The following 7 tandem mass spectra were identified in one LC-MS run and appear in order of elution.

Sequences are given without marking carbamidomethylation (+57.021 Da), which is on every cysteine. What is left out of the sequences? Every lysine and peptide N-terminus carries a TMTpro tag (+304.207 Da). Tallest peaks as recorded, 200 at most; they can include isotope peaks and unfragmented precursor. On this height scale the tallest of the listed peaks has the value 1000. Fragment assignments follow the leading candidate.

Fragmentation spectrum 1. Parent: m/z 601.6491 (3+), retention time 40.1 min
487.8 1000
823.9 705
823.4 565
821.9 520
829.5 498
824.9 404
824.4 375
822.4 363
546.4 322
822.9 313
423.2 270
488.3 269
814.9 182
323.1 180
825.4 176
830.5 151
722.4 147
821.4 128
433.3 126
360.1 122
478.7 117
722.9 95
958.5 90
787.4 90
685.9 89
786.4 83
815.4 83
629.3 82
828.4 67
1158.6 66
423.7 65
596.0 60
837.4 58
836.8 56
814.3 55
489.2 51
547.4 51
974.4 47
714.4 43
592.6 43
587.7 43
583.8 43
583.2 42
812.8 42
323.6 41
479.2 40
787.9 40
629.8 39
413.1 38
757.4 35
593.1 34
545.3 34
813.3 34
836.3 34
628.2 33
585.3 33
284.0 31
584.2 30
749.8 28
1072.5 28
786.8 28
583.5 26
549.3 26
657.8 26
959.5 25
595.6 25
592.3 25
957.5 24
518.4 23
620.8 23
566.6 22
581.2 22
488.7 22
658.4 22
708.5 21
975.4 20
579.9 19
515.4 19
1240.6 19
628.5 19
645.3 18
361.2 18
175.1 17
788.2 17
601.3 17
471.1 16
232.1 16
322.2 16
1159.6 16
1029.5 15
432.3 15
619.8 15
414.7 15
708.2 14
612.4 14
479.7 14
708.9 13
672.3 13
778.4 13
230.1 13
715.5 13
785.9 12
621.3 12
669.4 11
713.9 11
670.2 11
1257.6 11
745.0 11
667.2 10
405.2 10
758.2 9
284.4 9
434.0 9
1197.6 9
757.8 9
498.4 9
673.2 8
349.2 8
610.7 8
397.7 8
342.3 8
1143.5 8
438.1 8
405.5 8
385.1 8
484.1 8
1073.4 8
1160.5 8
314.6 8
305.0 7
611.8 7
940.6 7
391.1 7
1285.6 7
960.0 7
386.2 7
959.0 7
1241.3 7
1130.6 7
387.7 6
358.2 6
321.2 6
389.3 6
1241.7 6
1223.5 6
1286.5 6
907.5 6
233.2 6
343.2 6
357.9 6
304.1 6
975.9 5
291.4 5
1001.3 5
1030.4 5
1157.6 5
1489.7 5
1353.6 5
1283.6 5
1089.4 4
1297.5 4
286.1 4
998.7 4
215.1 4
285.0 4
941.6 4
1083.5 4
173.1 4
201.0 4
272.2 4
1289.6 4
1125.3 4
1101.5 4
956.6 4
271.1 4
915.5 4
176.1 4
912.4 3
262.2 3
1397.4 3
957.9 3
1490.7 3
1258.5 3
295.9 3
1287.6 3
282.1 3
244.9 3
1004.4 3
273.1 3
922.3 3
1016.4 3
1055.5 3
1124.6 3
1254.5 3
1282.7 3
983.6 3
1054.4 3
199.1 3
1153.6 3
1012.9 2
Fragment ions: y(8)++ at 487.8 | b(5) at 829.5 | b(2) at 546.4 | y(7)++ at 423.2 | b(12)++ at 814.9 | y(5)++ at 323.1 | b(5) 13C at 830.5 | b(10)++ at 722.4 | b(1) at 433.3 | y(3) at 360.1 | y(8)-H2O++ at 478.7 | b(6) at 958.5 | y(12)++ at 685.9 | b(11)++ at 786.4 | y(11)++ at 629.3 | y(7)-NH3 at 828.4 | b(8) at 1158.6 | b(2) 13C at 547.4 | y(8) at 974.4 | b(4) at 714.4 | y(6)-NH3 at 757.4 | y(9)++ at 545.3 | y(9)-NH3 at 1072.5 | b(9)++ at 657.8 | y(8)-NH3 at 957.5 | a(2) at 518.4 | y(8) 13C at 975.4 | y(3) 13C at 361.2 | b(8) 13C at 1159.6 | b(4) 13C at 715.5 | y(9)-NH3 13C at 1073.4
Candidate peptides: {"QIPADEAEREQGR": "99%"}
Chemical formula: C68[13C]7H124N22[15N]2O27; Cleavages seen: 10 of 12; Protein: Phosphoenolpyruvate-protein phosphotransferase (KY5_1120, A0A291Q3P3); Order not fixed by the main ion series: P3-A4, A7-E8

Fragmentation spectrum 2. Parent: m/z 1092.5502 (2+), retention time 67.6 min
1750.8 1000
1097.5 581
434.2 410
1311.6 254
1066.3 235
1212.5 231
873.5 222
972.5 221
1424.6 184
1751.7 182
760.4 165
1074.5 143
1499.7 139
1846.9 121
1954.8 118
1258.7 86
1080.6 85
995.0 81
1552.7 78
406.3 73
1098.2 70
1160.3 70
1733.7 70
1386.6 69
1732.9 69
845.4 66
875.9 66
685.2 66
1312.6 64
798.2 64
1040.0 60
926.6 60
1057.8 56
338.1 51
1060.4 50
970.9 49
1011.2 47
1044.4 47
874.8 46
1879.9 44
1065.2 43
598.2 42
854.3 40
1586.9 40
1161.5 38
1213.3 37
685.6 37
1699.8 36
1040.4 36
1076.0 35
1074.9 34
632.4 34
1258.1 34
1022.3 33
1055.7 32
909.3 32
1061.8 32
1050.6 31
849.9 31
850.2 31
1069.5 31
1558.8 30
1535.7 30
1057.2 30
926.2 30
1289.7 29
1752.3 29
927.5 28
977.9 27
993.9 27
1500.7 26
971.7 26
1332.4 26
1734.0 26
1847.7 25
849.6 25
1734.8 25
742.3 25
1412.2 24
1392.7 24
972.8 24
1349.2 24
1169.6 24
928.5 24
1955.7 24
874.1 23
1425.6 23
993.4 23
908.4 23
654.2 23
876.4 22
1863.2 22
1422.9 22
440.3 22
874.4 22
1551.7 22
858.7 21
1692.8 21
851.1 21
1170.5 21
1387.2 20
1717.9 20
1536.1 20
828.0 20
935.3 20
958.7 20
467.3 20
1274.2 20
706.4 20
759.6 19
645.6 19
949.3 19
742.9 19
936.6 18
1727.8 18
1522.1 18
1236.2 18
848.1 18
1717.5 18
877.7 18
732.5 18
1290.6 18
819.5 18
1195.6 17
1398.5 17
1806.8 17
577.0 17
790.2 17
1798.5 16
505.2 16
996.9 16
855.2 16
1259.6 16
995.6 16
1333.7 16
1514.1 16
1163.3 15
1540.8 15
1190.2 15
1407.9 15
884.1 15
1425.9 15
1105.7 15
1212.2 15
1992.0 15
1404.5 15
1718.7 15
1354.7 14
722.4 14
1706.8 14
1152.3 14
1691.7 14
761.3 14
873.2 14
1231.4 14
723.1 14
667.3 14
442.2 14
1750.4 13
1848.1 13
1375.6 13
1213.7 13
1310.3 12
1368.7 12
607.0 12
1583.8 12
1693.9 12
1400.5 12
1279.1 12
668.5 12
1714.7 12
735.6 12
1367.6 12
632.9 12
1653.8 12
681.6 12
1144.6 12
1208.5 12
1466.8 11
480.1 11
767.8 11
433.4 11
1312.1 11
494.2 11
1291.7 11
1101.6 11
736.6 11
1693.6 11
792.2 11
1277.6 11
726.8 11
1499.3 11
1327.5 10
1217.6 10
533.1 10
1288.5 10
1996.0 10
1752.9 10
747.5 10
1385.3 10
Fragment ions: y(15) at 1750.8 | y(9) at 1097.5 | b(1) at 434.2 | y(11) at 1311.6 | y(10) at 1212.5 | b(5) at 873.5 | b(6) at 972.5 | y(12) at 1424.6 | y(15) 13C at 1751.7 | b(4) at 760.4 | b(11) at 1499.7 | b(14) at 1846.9 | b(9) at 1258.7 | y(9)-NH3 at 1080.6 | y(13) at 1552.7 | a(1) at 406.3 | b(10) at 1386.6 | y(15)-H2O at 1732.9 | a(5) at 845.4 | y(15)++ at 875.9 | y(5) at 685.2 | y(6) at 798.2 | y(7) at 926.6 | y(2) at 338.1 | y(4) at 598.2 | b(12) at 1586.9 | y(10) 13C at 1213.3 | b(13)-H2O at 1699.8 | y(8) at 1040.4 | b(3) at 632.4 | y(8)-H2O at 1022.3 | b(7)-H2O at 1069.5 | a(12) at 1558.8 | y(13)-NH3 at 1535.7 | y(7) 13C at 927.5 | b(11) 13C at 1500.7 | b(14) 13C at 1847.7 | b(4)-H2O at 742.3 | y(12) 13C at 1425.6 | y(7)-H2O at 908.4 | b(9) 13C at 1259.6 | b(4) 13C at 761.3
Candidate peptides: {"EPTQIVDGNQISMEYR": "99%"}
Chemical formula: C87[13C]7H151N23[15N]2O32S; Cleavages seen: 12 of 15; Protein: Secreted tripeptidyl aminopeptidase (KY5_2903c, A0A291Q868); Order not fixed by the main ion series: P2-T3, M13-E14, Y15-R16

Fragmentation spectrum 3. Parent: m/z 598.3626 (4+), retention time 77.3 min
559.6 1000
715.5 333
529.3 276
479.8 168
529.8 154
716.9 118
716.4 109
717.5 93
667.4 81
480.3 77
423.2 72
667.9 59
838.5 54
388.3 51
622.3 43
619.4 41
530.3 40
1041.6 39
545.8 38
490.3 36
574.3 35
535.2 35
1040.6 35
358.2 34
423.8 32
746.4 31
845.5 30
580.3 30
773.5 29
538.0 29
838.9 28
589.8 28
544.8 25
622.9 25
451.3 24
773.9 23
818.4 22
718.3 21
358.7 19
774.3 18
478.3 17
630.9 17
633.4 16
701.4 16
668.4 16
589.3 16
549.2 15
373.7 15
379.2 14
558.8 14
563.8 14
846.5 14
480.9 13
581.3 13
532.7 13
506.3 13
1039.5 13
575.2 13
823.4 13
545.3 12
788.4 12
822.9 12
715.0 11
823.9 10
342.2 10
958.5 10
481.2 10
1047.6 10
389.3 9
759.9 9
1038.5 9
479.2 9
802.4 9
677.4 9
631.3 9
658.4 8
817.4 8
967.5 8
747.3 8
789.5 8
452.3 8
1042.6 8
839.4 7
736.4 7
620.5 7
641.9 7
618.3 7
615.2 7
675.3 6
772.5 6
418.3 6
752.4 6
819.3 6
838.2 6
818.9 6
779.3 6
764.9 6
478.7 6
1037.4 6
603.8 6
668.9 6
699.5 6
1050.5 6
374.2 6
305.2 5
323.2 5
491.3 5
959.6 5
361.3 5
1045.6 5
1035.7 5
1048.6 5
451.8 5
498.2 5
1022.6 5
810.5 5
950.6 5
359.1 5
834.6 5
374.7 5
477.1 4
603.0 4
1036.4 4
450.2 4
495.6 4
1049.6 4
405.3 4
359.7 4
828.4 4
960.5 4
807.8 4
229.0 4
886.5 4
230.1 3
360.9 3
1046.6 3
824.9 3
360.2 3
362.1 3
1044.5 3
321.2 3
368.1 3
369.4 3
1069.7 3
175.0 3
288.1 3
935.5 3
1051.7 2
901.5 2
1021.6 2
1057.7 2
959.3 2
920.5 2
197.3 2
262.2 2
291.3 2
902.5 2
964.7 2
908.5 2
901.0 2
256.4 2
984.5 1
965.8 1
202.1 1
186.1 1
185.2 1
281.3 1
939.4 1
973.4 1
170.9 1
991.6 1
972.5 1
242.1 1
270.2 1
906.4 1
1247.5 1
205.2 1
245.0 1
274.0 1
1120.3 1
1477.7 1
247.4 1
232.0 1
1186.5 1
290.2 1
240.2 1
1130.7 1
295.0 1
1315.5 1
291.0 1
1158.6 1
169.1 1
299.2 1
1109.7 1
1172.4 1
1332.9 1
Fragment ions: b(11)+++ at 559.6 | y(7) at 715.5 | b(8)++ at 529.3 | b(7)++ at 479.8 | y(11)++ at 716.9 | y(7) 13C at 716.4 | y(10)++ at 667.4 | b(11)++ at 838.5 | b(10)++ at 622.3 | y(8)++ at 574.3 | y(7)++ at 358.2 | b(5) at 746.4 | b(6) at 845.5 | y(12)++ at 773.5 | b(6) 13C at 846.5 | b(5) 13C at 747.3
Candidate peptides: {"ADAAIVLVEGKPTGVVSR": "90%"}
Chemical formula: C94[13C]14H186N24[15N]4O31; Cleavages seen: 6 of 17; Order not fixed by the main ion series: A1-I5, E9-G10, P12-R18

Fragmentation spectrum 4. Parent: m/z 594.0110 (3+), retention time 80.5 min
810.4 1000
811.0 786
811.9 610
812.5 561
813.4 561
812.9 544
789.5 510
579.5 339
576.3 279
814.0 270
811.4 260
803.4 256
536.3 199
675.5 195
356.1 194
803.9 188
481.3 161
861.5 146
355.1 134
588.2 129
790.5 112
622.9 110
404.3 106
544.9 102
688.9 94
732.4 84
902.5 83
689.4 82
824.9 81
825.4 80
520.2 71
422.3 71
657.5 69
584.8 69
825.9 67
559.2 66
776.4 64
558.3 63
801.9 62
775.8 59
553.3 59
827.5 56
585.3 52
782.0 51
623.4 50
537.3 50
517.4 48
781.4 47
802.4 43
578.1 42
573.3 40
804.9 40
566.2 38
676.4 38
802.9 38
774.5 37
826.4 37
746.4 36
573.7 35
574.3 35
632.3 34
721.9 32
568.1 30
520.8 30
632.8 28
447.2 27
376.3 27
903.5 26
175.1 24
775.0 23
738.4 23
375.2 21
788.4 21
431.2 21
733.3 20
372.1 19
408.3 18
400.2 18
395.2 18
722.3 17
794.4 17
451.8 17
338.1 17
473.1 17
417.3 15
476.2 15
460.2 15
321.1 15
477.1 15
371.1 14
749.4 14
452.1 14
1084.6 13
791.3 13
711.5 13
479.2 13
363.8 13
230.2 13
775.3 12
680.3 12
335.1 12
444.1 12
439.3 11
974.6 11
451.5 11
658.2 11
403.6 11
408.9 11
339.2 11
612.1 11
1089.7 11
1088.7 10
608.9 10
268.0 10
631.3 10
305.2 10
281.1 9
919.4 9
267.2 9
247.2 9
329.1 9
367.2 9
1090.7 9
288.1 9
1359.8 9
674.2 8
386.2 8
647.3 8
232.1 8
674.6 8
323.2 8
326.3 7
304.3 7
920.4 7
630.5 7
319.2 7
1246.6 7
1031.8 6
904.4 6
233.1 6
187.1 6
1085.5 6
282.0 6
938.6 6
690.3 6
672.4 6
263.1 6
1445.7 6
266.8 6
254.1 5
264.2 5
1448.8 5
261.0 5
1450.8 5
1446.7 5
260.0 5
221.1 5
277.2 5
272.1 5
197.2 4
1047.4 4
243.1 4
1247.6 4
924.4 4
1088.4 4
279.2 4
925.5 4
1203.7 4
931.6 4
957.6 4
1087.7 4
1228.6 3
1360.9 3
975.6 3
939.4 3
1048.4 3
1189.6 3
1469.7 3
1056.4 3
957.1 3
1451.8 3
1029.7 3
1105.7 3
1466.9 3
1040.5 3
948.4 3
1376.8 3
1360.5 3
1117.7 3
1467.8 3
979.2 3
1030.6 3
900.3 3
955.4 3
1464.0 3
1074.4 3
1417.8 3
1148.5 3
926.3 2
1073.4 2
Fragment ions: b(12)++ at 803.4 | y(4) at 536.3 | b(4) at 675.5 | b(5) at 861.5 | parent-H2O+++ at 588.2 | b(9)++ at 622.9 | b(1) at 404.3 | y(12)++ at 688.9 | y(6)-NH3 at 732.4 | y(8)-NH3 at 902.5 | b(4)-H2O at 657.5 | y(9)++ at 553.3 | y(4) 13C at 537.3 | b(2) at 517.4 | b(4) 13C at 676.4 | y(11)++ at 632.3 | b(11)++ at 721.9 | a(1) at 376.3 | y(8)-NH3 13C at 903.5 | y(1) at 175.1 | y(6)++ at 375.2 | y(7)-H2O at 788.4 | y(6)-NH3 13C at 733.3
Candidate peptides: {"VLGTWLGGRPTYR": "99%"}
Chemical formula: C76[13C]7H131N21[15N]2O20; Cleavages seen: 8 of 12; Protein: Exoenzymes regulatory protein AepA in lipid-linked oligosaccharide synthesis cluster (KY5_0439c, A0A291Q1R6); Order not fixed by the main ion series: G3-T4, L6-G7, G8-R9, P10-T11

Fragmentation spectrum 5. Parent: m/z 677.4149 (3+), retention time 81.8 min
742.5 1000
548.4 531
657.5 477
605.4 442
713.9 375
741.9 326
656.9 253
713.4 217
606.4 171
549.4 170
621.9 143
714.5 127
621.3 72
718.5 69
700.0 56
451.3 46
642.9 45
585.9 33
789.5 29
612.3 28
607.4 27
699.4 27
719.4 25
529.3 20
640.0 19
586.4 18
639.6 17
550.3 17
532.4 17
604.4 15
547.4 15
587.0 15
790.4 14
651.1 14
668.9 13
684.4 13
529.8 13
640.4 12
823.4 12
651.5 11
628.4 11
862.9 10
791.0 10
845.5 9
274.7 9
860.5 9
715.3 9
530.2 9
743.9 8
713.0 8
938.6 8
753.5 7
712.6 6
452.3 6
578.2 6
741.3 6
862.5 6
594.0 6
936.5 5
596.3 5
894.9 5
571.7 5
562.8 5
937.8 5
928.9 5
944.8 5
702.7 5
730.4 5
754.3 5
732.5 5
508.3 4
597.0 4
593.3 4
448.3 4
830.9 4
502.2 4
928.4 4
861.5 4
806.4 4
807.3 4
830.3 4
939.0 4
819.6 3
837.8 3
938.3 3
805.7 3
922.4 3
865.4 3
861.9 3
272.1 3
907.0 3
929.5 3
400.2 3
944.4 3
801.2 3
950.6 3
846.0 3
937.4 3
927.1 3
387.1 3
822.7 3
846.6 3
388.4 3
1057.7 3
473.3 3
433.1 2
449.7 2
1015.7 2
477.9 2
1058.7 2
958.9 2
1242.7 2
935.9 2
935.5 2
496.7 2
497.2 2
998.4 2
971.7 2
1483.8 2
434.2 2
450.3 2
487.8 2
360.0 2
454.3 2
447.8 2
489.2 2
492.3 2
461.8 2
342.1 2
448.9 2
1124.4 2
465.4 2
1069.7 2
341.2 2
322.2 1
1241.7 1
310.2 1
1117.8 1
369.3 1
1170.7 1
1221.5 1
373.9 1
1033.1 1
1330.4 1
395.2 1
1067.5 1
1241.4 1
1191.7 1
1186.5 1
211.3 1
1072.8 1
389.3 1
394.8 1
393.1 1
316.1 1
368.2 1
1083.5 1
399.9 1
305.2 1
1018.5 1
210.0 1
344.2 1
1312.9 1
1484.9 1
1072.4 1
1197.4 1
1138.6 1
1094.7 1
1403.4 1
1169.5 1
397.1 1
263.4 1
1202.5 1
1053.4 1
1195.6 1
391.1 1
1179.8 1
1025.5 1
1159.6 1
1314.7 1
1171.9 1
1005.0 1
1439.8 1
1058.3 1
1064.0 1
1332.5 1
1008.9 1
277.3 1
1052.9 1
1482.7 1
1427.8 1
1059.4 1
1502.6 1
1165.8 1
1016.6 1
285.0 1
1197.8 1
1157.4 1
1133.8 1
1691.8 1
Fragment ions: y(2) at 548.4 | y(3) at 605.4 | b(10)++ at 713.9 | b(11)++ at 741.9 | b(9)++ at 656.9 | y(3) 13C at 606.4 | y(2) 13C at 549.4 | b(8)++ at 621.3 | y(4) at 718.5 | y(1) at 451.3 | b(7)++ at 585.9 | y(5) at 789.5 | b(8)-H2O++ at 612.3 | y(4) 13C at 719.4 | b(6)++ at 529.3 | y(5) 13C at 790.4 | y(1) 13C at 452.3
Candidate peptides: {"EHIPLYIAAIGPK": "99%"}
Chemical formula: C84[13C]14H158N18[15N]4O23; Cleavages seen: 7 of 12; Order not fixed by the main ion series: E1-Y6

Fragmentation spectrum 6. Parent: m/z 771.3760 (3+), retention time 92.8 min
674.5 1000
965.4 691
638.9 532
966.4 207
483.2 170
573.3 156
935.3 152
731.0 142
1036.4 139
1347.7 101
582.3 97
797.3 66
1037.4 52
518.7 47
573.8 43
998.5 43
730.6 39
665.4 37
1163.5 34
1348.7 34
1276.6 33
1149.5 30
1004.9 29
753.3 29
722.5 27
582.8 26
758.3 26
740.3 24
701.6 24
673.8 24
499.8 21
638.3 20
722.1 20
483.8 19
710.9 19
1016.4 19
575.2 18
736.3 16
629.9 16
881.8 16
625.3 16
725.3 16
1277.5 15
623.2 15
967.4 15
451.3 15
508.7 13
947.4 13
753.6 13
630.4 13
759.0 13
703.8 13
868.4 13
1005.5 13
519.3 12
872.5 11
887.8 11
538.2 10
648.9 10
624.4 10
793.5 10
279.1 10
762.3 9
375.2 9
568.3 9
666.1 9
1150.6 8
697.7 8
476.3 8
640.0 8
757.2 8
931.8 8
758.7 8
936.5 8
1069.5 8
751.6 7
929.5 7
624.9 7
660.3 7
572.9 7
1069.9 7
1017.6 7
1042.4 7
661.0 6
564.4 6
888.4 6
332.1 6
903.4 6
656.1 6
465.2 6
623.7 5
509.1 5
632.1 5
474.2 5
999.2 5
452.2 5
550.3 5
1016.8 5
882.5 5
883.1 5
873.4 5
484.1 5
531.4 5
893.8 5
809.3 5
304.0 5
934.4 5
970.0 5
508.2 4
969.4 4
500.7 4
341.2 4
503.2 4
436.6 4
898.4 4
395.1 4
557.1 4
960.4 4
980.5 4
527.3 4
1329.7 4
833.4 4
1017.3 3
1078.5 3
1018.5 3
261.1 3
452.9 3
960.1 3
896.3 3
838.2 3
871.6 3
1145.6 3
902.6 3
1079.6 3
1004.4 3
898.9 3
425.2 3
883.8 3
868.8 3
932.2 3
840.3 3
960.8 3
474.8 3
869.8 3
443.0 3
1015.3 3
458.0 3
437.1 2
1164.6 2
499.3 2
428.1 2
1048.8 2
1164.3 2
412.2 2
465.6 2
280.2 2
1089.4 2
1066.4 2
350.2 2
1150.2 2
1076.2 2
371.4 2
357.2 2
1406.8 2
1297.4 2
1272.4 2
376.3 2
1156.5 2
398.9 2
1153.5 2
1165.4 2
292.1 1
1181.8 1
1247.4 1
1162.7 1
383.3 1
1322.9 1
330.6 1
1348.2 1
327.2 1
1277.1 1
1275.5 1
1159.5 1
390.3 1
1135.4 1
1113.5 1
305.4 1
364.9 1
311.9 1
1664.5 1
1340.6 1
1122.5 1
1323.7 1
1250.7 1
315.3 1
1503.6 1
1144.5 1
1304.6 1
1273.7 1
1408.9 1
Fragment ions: b(10)++ at 674.5 | y(9) at 965.4 | b(9)++ at 638.9 | y(9) 13C at 966.4 | y(9)++ at 483.2 | y(10) at 1036.4 | b(10) at 1347.7 | b(8)++ at 582.3 | y(7) at 797.3 | y(10) 13C at 1037.4 | y(10)++ at 518.7 | b(7)-H2O at 998.5 | b(10)-H2O++ at 665.4 | b(8) at 1163.5 | b(9) at 1276.6 | y(11) at 1149.5 | b(17)++ at 1004.9 | b(12)++ at 758.3 | y(6) at 740.3
Candidate peptides: {"FGSEFGSFLAPAGDSYAER": "99%"}
Chemical formula: C99[13C]7H151N23[15N]2O33; Cleavages seen: 6 of 18; Protein: TNT domain-containing protein (KY5_7796, A0A291QMU7); Order not fixed by the main ion series: F1-F8, P11-A12, D14-A17, E18-R19

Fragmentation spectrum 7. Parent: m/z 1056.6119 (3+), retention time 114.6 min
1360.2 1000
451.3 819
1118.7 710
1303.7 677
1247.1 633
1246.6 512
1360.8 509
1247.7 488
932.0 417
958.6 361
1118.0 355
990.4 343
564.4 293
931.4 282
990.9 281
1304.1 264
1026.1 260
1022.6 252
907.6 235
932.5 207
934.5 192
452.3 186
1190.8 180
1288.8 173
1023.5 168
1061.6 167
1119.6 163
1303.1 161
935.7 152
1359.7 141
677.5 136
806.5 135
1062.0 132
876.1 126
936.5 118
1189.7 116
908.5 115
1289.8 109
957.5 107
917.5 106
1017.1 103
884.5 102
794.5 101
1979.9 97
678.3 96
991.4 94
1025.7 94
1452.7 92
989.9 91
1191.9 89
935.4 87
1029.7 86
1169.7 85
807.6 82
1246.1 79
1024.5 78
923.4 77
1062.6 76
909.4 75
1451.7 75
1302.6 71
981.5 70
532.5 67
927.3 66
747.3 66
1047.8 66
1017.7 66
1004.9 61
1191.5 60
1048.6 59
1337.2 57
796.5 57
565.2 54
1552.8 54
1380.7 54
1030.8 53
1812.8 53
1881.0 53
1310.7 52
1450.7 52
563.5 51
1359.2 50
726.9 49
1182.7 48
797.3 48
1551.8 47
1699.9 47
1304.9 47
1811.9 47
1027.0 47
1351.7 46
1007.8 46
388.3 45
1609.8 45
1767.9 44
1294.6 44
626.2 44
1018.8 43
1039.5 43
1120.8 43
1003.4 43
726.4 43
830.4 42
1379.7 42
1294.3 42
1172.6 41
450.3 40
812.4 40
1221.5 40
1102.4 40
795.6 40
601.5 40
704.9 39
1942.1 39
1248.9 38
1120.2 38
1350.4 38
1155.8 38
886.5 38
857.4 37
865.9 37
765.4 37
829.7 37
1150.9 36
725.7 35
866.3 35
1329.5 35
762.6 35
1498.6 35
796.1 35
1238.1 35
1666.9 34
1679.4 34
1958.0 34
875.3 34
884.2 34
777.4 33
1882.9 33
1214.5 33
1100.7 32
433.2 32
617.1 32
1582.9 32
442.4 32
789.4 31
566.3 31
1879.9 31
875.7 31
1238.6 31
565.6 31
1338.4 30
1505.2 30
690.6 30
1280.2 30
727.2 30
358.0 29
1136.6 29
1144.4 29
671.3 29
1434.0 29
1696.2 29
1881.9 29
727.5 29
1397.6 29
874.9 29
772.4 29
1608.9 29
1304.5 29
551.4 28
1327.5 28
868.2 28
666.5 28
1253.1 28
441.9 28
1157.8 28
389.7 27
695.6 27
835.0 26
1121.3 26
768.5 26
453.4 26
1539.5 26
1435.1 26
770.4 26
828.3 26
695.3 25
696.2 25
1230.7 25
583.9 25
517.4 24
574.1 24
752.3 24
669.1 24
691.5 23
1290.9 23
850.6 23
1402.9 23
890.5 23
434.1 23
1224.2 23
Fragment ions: y(1) at 451.3 | y(7) at 1118.7 | b(21)++ at 1246.6 | b(15)-H2O++ at 932.0 | b(19)++ at 1118.0 | b(16)++ at 990.4 | y(2) at 564.4 | b(6) at 1022.6 | b(5) at 907.6 | y(5) at 934.5 | y(1) 13C at 452.3 | y(9) at 1288.8 | b(6) 13C at 1023.5 | b(22)++ at 1303.1 | y(3) at 677.5 | y(4) at 806.5 | y(8) at 1189.7 | b(5) 13C at 908.5 | y(9) 13C at 1289.8 | y(5)-NH3 at 917.5 | b(4) at 794.5 | y(5) 13C at 935.4 | y(6)-H2O at 1029.7 | y(4) 13C at 807.6 | y(2) 13C at 565.2 | b(11) 13C at 1552.8 | y(6)-H2O 13C at 1030.8 | b(11) at 1551.8 | b(9) at 1379.7 | b(4) 13C at 795.6 | b(4)-NH3 at 777.4 | y(7)-H2O at 1100.7 | b(1) at 433.2 | b(12) at 1608.9
Candidate peptides: {"QVYVLDPM(+15.99)LATGGTLVAAIQELIK": "99%"}
Chemical formula: C132[13C]14H245N29[15N]4O41S; Cleavages seen: 15 of 23; Protein: Uracil phosphoribosyltransferase (upp, A0A291QB59); Order not fixed by the main ion series: V2-V4, P7-L9, A10-T11, G13-L15, A18-I19

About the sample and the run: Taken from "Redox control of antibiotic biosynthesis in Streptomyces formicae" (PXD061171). Organism(s): Streptomyces formicae. Sample conditions: material: whole-cell biomass; medium: SFM agar; time: 5 days growth. Proteolytic enzyme: trypsin. Instrument: Orbitrap Eclipse, CID. Fragment masses are of low resolution, good to about 0.5 m/z.